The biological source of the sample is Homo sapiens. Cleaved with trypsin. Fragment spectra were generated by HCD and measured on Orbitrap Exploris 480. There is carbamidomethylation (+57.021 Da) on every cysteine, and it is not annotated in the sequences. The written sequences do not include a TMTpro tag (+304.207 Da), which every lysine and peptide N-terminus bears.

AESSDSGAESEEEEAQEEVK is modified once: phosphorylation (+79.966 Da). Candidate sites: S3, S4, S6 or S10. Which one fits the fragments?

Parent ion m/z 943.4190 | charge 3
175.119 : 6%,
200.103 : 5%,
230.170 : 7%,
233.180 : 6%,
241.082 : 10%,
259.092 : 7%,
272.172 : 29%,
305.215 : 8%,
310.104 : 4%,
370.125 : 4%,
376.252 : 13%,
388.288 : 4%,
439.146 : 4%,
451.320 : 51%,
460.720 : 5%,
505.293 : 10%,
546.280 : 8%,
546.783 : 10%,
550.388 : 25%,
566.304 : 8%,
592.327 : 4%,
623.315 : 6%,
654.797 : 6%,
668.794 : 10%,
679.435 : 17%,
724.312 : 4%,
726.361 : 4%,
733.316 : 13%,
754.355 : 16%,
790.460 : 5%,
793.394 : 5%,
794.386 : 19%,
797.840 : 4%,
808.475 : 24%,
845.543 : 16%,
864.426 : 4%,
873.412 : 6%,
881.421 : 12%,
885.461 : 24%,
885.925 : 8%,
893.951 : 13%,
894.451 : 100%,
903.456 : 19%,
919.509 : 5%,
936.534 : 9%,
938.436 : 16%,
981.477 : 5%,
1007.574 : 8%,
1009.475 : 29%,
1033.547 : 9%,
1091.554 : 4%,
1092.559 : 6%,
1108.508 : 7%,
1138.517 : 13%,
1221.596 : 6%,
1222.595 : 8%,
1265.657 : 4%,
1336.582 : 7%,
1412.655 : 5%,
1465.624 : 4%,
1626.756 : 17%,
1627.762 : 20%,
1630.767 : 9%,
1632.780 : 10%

It is S10, and not S6, that fits b7 at 938.436, b8 at 1009.475 and b9 at 1138.517. On the basis of b5 at 794.386, b7 at 938.436 and b8 at 1009.475, the site that fits is S10, not S4. b5 at 794.386, b7 at 938.436 and b8 at 1009.475 can be matched with the modification on S10, but not with it on S3. The modification is assigned to S10: AESSDSGAES(ph)EEEEAQEEVK.

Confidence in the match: almost certain, 99%
Ions assigned:
| m/z | ion |
|---|---|
| 305.215 | cleaved tag |
| 376.252 | b1 |
| 451.320 | y1 |
| 505.293 | b2 |
| 550.388 | y2 |
| 592.327 | b3 |
| 679.435 | y3 |
| 790.460 | y4-H2O |
| 794.386 | b5 |
| 808.475 | y4 |
| 881.421 | b6 |
| 919.509 | y5-NH3 |
| 936.534 | y5 |
| 938.436 | b7 |
| 981.477 | a8 |
| 1007.574 | y6 |
| 1009.475 | b8 |
| 1138.517 | b9 |
| 1265.657 | y8 |
| 1336.582 | b11-H3PO4 |
| 1465.624 | b12-H3PO4 |